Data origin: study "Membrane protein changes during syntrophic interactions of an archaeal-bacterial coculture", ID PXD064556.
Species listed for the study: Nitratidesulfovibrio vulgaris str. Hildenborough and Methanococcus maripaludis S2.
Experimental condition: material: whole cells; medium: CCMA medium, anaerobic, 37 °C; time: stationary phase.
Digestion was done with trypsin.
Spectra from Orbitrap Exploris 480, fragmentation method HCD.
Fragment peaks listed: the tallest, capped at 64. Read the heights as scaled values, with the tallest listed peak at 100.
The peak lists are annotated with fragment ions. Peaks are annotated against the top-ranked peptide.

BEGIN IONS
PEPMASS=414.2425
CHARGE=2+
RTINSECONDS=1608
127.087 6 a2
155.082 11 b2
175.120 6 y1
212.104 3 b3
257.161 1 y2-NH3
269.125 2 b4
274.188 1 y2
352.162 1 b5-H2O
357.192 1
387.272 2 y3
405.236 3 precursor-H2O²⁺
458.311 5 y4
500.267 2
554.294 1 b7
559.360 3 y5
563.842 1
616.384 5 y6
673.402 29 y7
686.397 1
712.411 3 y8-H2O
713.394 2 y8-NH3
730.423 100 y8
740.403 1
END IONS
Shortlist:
  PGGGTALVR, 99%
PTMs: none | Molecular formula: C35H62N12O11 | Precursor error: +5.2 ppm | Intensity explained: 97% | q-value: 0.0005 | Precursor neutral mass: 826.470 Da | Peptide ends: one end was not made by the enzyme | Order taken from the database: none